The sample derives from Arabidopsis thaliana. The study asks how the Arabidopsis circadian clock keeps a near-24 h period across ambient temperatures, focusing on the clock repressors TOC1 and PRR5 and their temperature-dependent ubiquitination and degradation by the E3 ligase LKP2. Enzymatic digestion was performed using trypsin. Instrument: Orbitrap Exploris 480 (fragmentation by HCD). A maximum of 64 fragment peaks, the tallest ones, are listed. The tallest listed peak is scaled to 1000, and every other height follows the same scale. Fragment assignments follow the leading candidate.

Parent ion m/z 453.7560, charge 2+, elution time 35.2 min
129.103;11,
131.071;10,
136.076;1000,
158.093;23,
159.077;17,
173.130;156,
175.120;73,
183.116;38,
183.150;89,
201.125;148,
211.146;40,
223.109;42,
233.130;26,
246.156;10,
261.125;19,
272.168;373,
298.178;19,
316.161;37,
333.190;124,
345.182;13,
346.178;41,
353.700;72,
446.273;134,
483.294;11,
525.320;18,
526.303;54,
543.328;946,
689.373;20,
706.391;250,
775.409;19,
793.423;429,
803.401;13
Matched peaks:
Y immonium 136.076
y1-NH3 158.093
internal-SA 159.077
a2 173.130
y1 175.120
b2-H2O 183.116
internal-PI-CO 183.150
b2 201.125
internal-PI 211.146
internal-YP-CO 233.130
y2 246.156
internal-YP 261.125
y5 2+ 272.168
internal-PIS 298.178
y3-NH3 316.161
y3 333.190
y6-NH3 2+ 345.182
b3-H2O 346.178
y6 2+ 353.700
y4 446.273
y5-H2O 525.320
y5-NH3 526.303
y5 543.328
y6 706.391
y7-H2O 775.409
y7 793.423
ID: ISYPISAR
Reliability: near certain, 99%
Mass error: +0.4 ppm | Intensity explained: 98% | Backbone bonds with an ion: 7 of 7 | From protein: Non-specific lipid-transfer protein 5 (LTP5, Q9XFS7) | Protein positions: 104-111 | Order taken from the database: none